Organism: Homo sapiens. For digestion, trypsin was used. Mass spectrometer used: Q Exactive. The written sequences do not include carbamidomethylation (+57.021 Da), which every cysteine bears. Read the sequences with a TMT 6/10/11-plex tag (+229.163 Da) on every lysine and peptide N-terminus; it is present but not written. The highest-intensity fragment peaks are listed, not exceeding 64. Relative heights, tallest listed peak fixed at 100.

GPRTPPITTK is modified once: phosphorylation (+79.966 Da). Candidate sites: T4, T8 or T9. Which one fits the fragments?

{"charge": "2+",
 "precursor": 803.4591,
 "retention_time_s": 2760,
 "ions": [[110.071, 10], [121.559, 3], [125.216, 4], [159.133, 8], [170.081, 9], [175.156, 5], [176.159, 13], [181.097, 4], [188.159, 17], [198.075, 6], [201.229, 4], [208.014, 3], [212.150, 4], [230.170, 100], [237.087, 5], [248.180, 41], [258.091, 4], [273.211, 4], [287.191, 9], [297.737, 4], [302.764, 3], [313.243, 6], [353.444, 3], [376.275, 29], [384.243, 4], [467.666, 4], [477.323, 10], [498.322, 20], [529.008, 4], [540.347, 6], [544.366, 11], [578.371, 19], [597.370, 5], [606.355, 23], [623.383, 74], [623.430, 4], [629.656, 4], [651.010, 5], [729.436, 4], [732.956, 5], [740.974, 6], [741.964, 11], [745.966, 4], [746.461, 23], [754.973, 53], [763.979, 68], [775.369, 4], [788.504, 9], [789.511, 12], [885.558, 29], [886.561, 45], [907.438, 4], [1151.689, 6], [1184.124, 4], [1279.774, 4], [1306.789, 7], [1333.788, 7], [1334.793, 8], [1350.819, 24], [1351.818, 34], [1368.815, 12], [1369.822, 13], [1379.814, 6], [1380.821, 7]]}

The modified residue is T4: GPRT[Phospho]PPITTK. Compatible with y3 at 578.371, y5 at 788.504 and y6 at 885.558: T4. Not compatible: T8. T4, not T9, is consistent with y2 at 477.323, y3 at 578.371 and y6 at 885.558.

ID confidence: 0.99
Identified fragments: 376.275 -> y1; 477.323 -> y2; 578.371 -> y3; 788.504 -> y5; 885.558 -> y6; 287.191 -> b1; 384.243 -> b2; 540.347 -> b3; 623.383 -> b4-98; 230.170 -> intact tag